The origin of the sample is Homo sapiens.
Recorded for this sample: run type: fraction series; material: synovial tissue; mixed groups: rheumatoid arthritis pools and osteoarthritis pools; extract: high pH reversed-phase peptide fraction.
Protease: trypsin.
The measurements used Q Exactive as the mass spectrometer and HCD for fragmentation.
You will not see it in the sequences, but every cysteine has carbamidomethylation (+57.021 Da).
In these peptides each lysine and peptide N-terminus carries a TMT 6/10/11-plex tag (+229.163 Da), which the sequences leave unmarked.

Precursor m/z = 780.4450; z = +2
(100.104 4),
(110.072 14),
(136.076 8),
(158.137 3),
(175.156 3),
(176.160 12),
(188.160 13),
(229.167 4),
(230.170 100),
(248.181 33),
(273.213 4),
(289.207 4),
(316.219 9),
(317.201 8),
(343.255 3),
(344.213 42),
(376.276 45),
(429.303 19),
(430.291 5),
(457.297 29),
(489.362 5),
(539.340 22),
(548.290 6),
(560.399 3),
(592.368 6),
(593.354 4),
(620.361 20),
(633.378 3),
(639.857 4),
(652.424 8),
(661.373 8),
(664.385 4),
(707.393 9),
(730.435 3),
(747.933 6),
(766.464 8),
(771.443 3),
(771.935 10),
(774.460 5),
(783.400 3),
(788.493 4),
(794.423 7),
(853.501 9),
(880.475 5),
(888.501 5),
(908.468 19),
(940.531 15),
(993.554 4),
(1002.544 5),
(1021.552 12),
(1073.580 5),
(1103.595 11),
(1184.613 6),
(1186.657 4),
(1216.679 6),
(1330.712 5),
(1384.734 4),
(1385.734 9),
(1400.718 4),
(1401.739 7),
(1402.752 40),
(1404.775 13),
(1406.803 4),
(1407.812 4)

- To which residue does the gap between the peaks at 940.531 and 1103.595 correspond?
  Peak-to-peak difference 163.064; matches tyrosine (Y), residue mass 163.063.

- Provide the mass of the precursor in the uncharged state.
  From (m/z − 1.00728) × 2 we get 1558.875 Da.

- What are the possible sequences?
  NLYSSNLYK, probability 0.99

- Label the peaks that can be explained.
  230.170  cleaved tag
376.276  y1
344.213  b1
457.297  b2
539.340  y2
620.361  b3
908.468  b6
429.303  a2
940.531  y6
1021.552  b7
1103.595  y7
771.935  parent-NH3++
707.393  b4
316.219  a1
853.501  y5
652.424  y3
136.076  imm. Y
766.464  y4
794.423  b5
592.368  a3
1216.679  y8
1184.613  b8
880.475  a6
993.554  a7
771.443  parent-H2O++

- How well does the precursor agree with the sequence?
  The mass error is -0.4 ppm, as the calculated m/z is 780.4453.

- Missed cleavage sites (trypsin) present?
  None present.